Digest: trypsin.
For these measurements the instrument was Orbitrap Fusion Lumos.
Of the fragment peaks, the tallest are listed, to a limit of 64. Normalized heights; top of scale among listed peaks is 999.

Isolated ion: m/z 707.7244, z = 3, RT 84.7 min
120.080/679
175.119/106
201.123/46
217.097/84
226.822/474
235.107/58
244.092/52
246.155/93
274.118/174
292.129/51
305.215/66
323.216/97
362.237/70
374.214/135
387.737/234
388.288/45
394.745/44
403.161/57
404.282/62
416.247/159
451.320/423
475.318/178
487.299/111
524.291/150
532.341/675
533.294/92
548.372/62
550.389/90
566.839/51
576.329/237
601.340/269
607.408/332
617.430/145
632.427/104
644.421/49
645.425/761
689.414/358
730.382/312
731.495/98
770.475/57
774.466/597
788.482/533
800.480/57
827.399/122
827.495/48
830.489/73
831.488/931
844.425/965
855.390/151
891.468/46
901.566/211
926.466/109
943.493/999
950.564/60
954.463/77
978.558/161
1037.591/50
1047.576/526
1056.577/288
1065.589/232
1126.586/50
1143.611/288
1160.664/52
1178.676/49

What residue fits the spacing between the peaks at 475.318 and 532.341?
The gap equals 57.023 and corresponds to glycine (G), which has a residue mass of 57.021.

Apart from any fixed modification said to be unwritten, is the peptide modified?
Modified: yes (a TMTpro tag on the N-terminus).

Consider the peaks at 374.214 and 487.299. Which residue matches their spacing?
The difference is 113.085, which corresponds to leucine or isoleucine (L/I), residue mass 113.084.

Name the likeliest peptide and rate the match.
[+304.2071]-GLGLEGFSIVNENLQAR (near certain)

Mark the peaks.
120.080 -> immonium F, 175.119 -> y1+, 201.123 -> internal SI, 217.097 -> internal FS-H2O, 235.107 -> internal FS, 244.092 -> internal NE, 246.155 -> y2+, 274.118 -> internal GFS-H2O, 292.129 -> internal GFS, 305.215 -> whole tag, 362.237 -> b1+, 374.214 -> y3+, 475.318 -> b2+, 487.299 -> y4+, 532.341 -> b3+, 601.340 -> y5+, 617.430 -> a4+, 645.425 -> b4+, 730.382 -> y6+, 774.466 -> b5+, 827.399 -> y7-NH3+, 831.488 -> b6+, 844.425 -> y7+, 926.466 -> y8-NH3+, 943.493 -> y8+, 950.564 -> a7+, 978.558 -> b7+, 1037.591 -> a8+, 1047.576 -> b8-H2O+, 1056.577 -> y9+, 1065.589 -> b8+, 1126.586 -> y10-NH3+, 1143.611 -> y10+, 1160.664 -> b9-H2O+, 1178.676 -> b9+

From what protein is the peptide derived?
Glutamine-dependent NAD(+) synthetase (nadE, Q6MGT5), residues 367 to 383.

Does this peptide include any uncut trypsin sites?
None present.

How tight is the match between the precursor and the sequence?
Error -1.7 ppm vs. calculated m/z 707.7256.